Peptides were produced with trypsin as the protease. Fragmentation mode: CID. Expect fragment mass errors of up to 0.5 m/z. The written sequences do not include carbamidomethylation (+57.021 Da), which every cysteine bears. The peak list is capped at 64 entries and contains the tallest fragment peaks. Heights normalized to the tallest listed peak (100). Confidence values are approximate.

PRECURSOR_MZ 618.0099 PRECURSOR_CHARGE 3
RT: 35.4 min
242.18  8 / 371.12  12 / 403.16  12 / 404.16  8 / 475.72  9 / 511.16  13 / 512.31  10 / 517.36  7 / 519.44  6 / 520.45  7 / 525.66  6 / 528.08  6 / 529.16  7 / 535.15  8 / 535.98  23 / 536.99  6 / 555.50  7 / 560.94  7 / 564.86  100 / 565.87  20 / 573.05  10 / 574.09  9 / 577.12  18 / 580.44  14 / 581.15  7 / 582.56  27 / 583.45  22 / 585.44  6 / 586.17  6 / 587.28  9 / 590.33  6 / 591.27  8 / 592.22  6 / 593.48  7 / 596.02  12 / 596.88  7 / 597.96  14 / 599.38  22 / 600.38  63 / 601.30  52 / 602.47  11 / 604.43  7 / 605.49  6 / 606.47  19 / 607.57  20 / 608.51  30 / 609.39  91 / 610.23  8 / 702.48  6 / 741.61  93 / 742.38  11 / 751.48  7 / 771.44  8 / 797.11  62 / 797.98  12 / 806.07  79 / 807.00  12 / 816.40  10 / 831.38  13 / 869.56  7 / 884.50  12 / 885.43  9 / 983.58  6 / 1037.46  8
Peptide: LKEPSTNVVLADHVTTK
Confidence: confident
Molecular formula: C81H138N22O27; Calculated monoisotopic mass: 1851.0102 Da; Error: -1.2 ppm; Bonds covered: 9 of 16; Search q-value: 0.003; Neutral mass: 1851.008 Da; Order not fixed by the main ion series: P4-S5, T6-V8, H13-K17
Interpreted peaks: 242.18 (b2), 371.12 (b3), 555.50 (b5), 577.12 (b11 2+), 580.44 (y16 3+), 585.44 (y5), 741.61 (y14 2+), 771.44 (y7), 797.11 (y15-H2O 2+), 806.07 (y15 2+), 869.56 (b8), 884.50 (y8), 983.58 (y9)